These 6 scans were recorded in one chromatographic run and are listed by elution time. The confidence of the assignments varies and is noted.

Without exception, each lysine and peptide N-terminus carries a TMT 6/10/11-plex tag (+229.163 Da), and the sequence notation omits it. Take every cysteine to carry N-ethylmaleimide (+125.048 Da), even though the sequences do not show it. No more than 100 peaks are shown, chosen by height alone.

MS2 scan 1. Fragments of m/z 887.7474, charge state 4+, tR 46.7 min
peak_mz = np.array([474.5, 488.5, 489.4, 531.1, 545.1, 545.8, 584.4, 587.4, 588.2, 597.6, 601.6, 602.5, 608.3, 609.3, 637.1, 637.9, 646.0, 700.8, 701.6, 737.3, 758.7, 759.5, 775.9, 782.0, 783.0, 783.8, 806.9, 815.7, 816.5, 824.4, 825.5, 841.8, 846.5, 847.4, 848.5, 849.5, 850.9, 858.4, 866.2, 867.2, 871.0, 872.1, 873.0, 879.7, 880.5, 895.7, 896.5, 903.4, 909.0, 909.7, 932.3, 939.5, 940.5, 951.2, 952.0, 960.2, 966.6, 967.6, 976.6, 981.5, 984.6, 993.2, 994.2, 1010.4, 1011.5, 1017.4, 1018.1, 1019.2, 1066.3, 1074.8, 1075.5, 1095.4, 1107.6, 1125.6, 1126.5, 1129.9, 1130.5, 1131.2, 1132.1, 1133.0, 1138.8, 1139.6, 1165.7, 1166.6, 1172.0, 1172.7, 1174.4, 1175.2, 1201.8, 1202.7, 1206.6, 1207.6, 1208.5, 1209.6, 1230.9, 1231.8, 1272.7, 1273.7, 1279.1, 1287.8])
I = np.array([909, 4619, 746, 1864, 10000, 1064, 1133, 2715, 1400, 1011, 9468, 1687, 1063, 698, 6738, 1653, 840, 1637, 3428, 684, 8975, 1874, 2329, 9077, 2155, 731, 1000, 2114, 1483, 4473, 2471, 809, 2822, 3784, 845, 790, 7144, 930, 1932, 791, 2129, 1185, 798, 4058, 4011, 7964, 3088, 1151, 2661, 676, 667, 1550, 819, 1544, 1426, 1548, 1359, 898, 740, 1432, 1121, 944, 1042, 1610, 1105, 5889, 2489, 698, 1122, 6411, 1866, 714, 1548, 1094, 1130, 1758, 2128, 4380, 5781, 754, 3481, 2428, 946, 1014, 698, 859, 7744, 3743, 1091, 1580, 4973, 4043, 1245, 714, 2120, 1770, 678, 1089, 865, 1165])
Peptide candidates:
1. KPYQLIAQDNEPEKPVADSETKM (firm)
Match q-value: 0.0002
Peak labels:
- b(4)++, 488.5
- b(5)++, 545.1
- b(1), 587.4
- b(6)++, 601.6
- y(3), 608.3
- b(7)++, 637.1
- y(4), 737.3
- b(9)++, 758.7
- y(5), 824.4
- y(5) 13C, 825.5
- b(3) or y(11)++, 847.4
- y(12)++, 895.7
- y(6), 939.5
- y(6) 13C, 940.5
- y(13)++, 960.2
- b(13)++, 993.2
- y(7), 1010.4
- y(7) 13C, 1011.5
- y(14)++, 1017.4
- y(15)++, 1074.8
- y(16)++, 1138.8
- b(14)++, 1172.0
- y(17)++, 1174.4
- b(6), 1201.8
- y(9), 1206.6
- y(9) 13C, 1207.6
- y(18)++, 1230.9
- b(7), 1272.7

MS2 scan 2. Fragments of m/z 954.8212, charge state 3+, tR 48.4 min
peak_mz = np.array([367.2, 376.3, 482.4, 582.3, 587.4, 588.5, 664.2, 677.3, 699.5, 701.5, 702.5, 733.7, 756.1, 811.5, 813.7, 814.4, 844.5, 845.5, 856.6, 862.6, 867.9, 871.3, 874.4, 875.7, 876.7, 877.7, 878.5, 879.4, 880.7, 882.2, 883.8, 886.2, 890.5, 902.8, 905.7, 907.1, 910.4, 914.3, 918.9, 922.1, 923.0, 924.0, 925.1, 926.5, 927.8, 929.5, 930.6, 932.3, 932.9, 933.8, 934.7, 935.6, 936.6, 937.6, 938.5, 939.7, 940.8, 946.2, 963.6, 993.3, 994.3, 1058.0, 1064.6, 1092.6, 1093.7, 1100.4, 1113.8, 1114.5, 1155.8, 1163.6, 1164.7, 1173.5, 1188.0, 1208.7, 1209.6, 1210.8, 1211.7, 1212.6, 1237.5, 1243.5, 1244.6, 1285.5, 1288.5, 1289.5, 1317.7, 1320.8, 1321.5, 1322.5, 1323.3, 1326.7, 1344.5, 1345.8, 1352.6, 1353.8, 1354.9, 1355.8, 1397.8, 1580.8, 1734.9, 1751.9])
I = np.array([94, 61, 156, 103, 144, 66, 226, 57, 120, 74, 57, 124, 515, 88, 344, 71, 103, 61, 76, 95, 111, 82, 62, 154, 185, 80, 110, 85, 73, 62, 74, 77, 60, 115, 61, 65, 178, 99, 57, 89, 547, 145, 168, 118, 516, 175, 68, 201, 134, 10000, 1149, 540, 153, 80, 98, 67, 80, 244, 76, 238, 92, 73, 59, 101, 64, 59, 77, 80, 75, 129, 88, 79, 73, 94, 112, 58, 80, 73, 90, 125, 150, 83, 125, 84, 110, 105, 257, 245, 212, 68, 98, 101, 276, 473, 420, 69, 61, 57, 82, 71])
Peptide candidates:
1. M[Oxidation]QMLEDEDDLAYAETEKK (tentative)
2. MQM[Oxidation]LEDEDDLAYAETEKK (speculative)
Peak labels (first sequence):
- y(7)++, 664.2
- y(9)++, 756.1
- y(10)++, 813.7
- b(9), 1352.6

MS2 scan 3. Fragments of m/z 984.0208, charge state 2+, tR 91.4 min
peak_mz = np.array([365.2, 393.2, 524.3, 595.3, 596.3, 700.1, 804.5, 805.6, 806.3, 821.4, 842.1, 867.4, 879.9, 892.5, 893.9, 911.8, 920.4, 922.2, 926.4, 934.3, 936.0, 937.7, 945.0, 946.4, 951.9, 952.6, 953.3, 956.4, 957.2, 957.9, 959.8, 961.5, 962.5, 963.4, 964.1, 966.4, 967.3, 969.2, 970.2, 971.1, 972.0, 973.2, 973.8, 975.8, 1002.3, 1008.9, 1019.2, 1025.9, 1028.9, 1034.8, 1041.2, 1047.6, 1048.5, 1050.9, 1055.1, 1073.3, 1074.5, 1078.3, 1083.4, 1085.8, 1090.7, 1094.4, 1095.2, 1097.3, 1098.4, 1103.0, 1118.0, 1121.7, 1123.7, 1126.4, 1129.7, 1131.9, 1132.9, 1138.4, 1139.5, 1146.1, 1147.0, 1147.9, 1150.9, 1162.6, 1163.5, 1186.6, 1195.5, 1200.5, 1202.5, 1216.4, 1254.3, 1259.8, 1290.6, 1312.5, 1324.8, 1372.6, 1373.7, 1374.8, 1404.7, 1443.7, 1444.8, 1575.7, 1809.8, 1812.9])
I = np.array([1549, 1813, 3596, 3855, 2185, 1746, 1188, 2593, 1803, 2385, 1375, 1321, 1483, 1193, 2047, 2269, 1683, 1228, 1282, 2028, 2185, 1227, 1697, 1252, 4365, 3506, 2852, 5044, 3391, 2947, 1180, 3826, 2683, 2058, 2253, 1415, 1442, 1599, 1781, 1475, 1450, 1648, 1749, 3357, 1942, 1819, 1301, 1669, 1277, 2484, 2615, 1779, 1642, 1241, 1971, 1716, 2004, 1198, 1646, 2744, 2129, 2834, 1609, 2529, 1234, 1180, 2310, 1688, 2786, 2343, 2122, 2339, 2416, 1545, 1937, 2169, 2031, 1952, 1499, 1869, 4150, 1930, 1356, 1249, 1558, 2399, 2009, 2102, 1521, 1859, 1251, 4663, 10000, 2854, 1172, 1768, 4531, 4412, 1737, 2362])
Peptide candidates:
1. YMAPEVLEGAINFQR (good)
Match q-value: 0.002
Peak labels:
- a(1), 365.2
- b(1), 393.2
- b(2), 524.3
- b(3), 595.3
- y(7), 805.6
- b(5), 821.4
- a(6), 892.5
- b(6), 920.4
- y(8), 934.3
- y(9), 1047.6
- b(8), 1162.6
- b(10), 1290.6
- y(12), 1372.6
- y(13), 1443.7

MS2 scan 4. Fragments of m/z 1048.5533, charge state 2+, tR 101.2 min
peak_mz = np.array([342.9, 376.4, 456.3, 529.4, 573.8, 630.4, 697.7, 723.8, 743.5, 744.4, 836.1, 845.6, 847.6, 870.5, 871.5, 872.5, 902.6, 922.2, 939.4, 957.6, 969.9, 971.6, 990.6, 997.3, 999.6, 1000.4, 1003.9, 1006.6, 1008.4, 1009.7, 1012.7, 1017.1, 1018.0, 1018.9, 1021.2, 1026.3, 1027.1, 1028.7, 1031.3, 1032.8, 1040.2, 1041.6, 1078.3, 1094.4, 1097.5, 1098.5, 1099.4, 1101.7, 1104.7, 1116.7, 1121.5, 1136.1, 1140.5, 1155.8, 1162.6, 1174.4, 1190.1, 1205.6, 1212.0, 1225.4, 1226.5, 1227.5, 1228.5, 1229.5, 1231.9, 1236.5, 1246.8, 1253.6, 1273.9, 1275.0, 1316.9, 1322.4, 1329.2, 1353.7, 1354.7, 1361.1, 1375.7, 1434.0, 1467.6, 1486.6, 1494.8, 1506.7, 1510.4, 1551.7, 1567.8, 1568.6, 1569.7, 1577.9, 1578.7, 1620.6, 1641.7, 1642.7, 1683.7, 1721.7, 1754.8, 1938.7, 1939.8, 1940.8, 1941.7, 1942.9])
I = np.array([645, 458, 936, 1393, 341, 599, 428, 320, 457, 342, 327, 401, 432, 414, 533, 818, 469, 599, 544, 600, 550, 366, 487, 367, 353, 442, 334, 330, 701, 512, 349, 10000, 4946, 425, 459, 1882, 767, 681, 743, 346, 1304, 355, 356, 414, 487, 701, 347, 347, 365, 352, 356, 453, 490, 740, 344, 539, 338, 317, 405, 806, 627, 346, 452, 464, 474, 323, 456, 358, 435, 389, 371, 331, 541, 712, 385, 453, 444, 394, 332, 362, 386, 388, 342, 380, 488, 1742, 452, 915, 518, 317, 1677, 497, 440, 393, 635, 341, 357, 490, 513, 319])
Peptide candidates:
1. LADTLQQCFMNTK (good)
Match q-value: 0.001
Peak labels:
- y(1), 376.4
- b(3), 529.4
- b(4), 630.4
- b(5), 743.5
- b(6), 871.5
- b(7), 999.6
- y(6), 1097.5
- y(7), 1225.4
- y(7) 13C, 1226.5
- y(8), 1353.7
- y(8) 13C, 1354.7
- y(10), 1567.8

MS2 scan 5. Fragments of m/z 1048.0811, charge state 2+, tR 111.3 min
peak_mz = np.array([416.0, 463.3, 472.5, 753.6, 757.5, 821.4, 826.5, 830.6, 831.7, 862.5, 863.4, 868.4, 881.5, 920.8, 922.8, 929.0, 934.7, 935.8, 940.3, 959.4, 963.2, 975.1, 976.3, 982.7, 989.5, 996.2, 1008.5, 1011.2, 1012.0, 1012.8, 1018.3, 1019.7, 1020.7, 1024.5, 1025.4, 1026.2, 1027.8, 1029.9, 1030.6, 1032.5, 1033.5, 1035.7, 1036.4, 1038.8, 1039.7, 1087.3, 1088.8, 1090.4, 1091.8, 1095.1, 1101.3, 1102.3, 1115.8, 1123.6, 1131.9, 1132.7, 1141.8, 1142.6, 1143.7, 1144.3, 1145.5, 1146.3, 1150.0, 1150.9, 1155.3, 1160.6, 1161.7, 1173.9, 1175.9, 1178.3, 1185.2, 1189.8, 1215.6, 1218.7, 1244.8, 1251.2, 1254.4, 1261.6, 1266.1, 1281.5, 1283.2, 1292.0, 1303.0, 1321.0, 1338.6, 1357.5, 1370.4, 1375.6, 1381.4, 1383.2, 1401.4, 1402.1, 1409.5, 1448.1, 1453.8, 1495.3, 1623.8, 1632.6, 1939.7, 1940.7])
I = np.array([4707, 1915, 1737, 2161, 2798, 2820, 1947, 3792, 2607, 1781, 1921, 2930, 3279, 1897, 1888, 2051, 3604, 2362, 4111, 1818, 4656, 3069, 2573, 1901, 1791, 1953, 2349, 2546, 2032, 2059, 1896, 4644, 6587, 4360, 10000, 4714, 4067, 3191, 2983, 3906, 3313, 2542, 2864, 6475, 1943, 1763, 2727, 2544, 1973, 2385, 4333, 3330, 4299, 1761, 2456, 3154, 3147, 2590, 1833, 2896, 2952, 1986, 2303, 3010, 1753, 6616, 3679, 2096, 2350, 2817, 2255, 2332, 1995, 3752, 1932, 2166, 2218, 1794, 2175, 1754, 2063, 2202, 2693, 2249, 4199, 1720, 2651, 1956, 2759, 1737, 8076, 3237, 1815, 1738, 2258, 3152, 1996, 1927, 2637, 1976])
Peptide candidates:
1. IEGLDSNVWVEFTK (good)
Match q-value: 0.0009
Peak labels:
- b(2), 472.5
- y(4), 753.6
- b(5), 757.5
- b(6)-H2O, 826.5
- y(9), 1338.6
- y(10), 1453.8
- y(12), 1623.8

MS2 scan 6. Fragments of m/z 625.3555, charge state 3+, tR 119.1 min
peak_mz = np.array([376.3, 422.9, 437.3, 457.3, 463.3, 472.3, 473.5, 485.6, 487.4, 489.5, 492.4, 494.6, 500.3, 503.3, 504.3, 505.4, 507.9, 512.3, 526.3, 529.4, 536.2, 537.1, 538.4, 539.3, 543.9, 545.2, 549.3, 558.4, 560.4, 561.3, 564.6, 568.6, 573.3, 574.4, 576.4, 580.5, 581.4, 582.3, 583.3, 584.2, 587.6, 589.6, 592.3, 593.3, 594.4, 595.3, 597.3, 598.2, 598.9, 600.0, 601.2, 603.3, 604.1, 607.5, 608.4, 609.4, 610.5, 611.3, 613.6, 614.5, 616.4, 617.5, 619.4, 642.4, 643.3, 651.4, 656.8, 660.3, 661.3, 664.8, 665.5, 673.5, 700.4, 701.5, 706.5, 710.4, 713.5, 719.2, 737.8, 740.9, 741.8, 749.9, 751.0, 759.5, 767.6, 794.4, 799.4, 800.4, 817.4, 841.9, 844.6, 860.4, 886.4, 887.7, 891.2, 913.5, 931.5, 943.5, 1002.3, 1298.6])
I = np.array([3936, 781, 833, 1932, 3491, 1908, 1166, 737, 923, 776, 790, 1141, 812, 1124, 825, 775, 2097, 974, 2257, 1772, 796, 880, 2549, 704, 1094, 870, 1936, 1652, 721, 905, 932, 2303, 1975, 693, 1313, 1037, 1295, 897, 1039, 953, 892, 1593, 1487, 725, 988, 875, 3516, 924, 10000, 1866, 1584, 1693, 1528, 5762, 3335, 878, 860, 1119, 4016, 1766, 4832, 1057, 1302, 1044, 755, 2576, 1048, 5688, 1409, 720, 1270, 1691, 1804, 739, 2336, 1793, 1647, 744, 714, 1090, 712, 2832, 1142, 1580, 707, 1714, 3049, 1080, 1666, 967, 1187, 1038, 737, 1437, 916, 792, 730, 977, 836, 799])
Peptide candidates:
1. ILQEMVATVSPGMIR (good)
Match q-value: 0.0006
Peak labels:
- b(7)++, 507.9
- b(8)++, 558.4
- y(5), 573.3
- y(5) 13C, 574.4
- y(11)++, 581.4
- b(9)-H2O++, 598.9
- y(6)-H2O or b(10)-H2O++, 642.4
- b(10)++, 651.4
- y(6), 660.3
- y(6) 13C, 661.3
- b(4), 713.5
- y(7), 759.5
- b(5), 844.6
- y(8), 860.4
- y(9)-H2O, 913.5
- y(9), 931.5
- b(6), 943.5

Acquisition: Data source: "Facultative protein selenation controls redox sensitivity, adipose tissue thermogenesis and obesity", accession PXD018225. Organism of origin: Mus musculus. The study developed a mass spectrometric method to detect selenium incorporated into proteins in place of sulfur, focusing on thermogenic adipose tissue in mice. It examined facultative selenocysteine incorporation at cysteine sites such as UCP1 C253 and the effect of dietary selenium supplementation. Peptides were generated by digestion with trypsin. The instrument was LTQ Orbitrap Velos, and the fragmentation method was CID. The fragment scans are low resolution (about ±0.5 m/z).